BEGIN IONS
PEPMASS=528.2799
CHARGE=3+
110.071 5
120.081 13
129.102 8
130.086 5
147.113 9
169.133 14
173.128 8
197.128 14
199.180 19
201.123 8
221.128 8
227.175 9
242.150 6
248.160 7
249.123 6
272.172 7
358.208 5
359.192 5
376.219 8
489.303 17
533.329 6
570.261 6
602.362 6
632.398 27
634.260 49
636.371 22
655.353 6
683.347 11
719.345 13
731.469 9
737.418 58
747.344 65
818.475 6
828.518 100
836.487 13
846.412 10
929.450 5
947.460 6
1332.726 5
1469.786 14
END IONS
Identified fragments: 120.08 -> F immonium; 129.10 -> y1-H2O; 130.09 -> y1-NH3; 147.11 -> y1; 173.13 -> internal VT-CO; 201.12 -> internal VT; 221.13 -> internal TF-CO; 242.15 -> internal LQ; 248.16 -> y2; 249.12 -> internal TF; 358.21 -> y3-H2O; 359.19 -> y3-NH3; 376.22 -> y3; 489.30 -> y4; 570.26 -> b6-CH4SO; 634.26 -> b6; 636.37 -> y5; 683.35 -> b7-CH4SO; 719.35 -> a7; 737.42 -> y6; 747.34 -> b7; 818.48 -> y7-H2O; 836.49 -> y7; 846.41 -> b8; 929.45 -> b9-H2O; 947.46 -> b9
Interpretation: RM(ox)DASGLVTFLQTK
Certainty: almost certain, 99%
Mods: oxidation on M2; Chemical formula: C68H115N19O22S; Explained intensity: 61%; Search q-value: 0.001; Neutral mass: 1581.818 Da

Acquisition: Sample source (organism): Nicotiana benthamiana. Protein digestion was performed with trypsin. Peaks come from MaxQuant's processed lists, in which most multiply charged fragments are given as 1+.